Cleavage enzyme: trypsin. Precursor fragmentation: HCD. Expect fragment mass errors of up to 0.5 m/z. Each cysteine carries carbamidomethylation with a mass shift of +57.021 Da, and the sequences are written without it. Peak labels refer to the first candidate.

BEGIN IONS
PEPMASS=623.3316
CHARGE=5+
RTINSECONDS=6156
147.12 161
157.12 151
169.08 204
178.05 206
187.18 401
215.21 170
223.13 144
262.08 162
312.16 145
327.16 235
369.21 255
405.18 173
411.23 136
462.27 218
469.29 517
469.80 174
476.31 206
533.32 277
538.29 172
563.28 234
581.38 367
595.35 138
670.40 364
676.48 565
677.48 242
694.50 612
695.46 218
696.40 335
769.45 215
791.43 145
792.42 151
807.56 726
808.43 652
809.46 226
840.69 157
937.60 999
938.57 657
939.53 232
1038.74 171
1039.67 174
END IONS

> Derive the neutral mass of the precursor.
Result 3111.622 Da; calc: (m/z − 1.00728) × 5.

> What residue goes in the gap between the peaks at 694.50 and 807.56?
The separation is 113.06, consistent with leucine or isoleucine (L/I) at residue mass 113.08.

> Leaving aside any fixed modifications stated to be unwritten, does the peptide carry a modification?
Yes, modified as follows: carbamylation on the N-terminus.

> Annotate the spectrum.
937.60 y9, 807.56 b7, 938.57 y9 13C, 694.50 b6, 676.48 b12^2+ or b6-H2O, 469.29 y9^2+, 581.38 b5, 670.40 y6, 533.32 y5, 563.28 b5-H2O, 462.27 y4, 695.46 b6 13C, 769.45 y7, 476.31 b4-H2O, 262.08 y2, 147.12 y1, 792.42 b14-H2O^2+, 157.12 b1

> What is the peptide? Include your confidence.
#1 (+43.01)-LLSHSLLVTLACHLPNDFTPAVHASLDK | strong

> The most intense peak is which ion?
The peak at m/z 937.60 is y9: the last 9 residues (PAVHASLDK), charge 1+.

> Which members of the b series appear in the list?
b1, b5, b6 and b7.

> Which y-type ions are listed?
y1, y2, y4, y5, y6, y7 and y9.